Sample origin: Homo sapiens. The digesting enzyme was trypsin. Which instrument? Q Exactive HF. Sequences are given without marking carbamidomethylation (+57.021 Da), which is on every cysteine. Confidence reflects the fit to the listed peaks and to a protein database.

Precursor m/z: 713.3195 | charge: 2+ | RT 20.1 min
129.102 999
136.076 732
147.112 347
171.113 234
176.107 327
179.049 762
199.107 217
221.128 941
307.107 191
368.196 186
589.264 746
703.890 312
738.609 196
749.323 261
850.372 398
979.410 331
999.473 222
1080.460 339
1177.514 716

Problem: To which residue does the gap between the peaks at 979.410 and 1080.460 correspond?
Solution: Observed difference: 101.050. Matching residue: threonine (T). Residue mass: 101.048.

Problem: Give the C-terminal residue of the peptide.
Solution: Cysteine (C).

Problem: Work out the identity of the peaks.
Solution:
y1	179.049
y2	307.107
y6	749.323
y7	850.372
y8	979.410
y9	1080.460
y10	1177.514
y10 2+	589.264
a2	221.128
int. TP-CO	171.113
int. TP	199.107

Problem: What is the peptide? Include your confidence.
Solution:
- FTPTETNKAEQC (0.99)

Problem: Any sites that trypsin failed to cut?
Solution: The peptide has 1, after K8.

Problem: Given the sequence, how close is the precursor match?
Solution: Theoretical m/z 713.3194; mass error +0.2 ppm.

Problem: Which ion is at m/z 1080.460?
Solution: Assignment for m/z 1080.460: y9, i.e. the last 9 residues (TETNKAEQC), charge 1+.

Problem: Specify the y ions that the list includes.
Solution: y1, y2, y6, y7, y8, y9 and y10.